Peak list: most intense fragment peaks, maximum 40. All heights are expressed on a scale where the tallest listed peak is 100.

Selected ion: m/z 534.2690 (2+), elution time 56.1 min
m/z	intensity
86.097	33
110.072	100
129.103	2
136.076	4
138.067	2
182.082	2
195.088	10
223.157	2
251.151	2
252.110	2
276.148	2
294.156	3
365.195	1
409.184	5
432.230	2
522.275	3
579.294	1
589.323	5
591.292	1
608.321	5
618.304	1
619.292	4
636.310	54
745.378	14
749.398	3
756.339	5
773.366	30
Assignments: 182.08 y1 +Y, 432.23 y3 +HI, 195.09 b2 +HG, 294.16 b3 +V, 409.18 b4 +D, 522.28 b5 +L, 636.31 b6 +N, 773.37 b7 +H, 276.15 b3-18, 618.30 b6-18, 619.29 b6-17, 756.34 b7-17, 608.32 a6, 745.38 a7, 223.16 internal-HI-28, 251.15 internal-HI, 252.11 internal-NH, 365.20 internal-LNH, 86.10 immonium L/I, 110.07 immonium H, 136.08 immonium Y
Peptide: HGVDLNHIY [confident]
Mods: none
Monoisotopic mass: 1066.5196 Da
Precursor mass error: +3.6 ppm
Bonds covered: 7 of 8
Protein match: Prostaglandin G/H synthase 2 (PTGS2, P35354)
Protein positions: 212-220
Precursor neutral mass: 1066.523 Da
Residues the ladder does not order: H1-G2

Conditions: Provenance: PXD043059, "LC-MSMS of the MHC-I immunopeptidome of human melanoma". Derived from Homo sapiens. Conditions of this sample: extract: MHC class I immunoprecipitated peptides. The spectra come from peptides that were not subjected to protease digestion. MS instrument: orbitrap.